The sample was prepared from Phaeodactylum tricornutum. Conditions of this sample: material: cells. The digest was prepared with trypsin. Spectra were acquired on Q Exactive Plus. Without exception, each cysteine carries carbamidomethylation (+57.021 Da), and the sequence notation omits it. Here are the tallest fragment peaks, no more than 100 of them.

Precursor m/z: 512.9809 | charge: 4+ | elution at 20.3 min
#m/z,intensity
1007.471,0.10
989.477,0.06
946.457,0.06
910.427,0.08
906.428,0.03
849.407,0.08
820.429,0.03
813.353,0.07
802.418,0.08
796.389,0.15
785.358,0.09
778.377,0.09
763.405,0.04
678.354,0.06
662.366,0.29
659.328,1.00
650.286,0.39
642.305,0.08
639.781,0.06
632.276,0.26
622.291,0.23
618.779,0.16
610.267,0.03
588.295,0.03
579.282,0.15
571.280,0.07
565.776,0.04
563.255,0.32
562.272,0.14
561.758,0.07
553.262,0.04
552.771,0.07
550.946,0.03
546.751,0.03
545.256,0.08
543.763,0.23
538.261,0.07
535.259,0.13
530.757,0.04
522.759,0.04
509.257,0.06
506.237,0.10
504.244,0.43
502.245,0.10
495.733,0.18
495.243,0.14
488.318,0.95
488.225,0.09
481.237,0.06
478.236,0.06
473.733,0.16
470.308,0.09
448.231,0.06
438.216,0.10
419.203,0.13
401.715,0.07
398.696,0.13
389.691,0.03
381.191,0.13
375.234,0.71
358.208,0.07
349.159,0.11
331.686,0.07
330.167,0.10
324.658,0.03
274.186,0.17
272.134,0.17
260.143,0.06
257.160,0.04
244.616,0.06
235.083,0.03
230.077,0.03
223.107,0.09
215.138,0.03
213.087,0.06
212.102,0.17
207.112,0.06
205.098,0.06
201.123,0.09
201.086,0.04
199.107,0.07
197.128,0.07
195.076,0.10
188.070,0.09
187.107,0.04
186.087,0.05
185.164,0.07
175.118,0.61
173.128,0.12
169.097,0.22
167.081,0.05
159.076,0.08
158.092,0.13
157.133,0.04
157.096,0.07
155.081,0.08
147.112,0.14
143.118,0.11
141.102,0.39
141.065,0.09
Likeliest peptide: RDFSGSYNDPNHPNCIR, very high, 99%
Molecular formula: C85H125N29O29S
Intensity explained: 44%
Cleavages seen: 14 of 16
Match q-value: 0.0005
Precursor neutral mass: 2047.894 Da
Specificity: one end was not made by the enzyme
Order not shown by the fragments: R1-D2, C15-I16
Fragment ions: 175.118 (y1) | 448.231 (y3) | 562.272 (y4) | 659.328 (y5) | 330.167 (y5^2) | 796.389 (y6) | 398.696 (y6^2) | 910.427 (y7) | 1007.471 (y8) | 504.244 (y8^2) | 561.758 (y9^2) | 618.779 (y10^2) | 272.134 (b2) | 419.203 (b3) | 506.237 (b4) | 563.255 (b5) | 650.286 (b6) | 813.353 (b7) | 158.092 (y1-NH3) | 642.305 (y5-NH3) | 495.733 (y8-NH3^2) | 610.267 (y10-NH3^2) | 488.225 (b4-H2O) | 244.616 (b4-H2O^2) | 632.276 (b6-H2O) | 478.236 (a4) | 535.259 (a5) | 622.291 (a6) | 785.358 (a7) | 349.159 (internal PNH)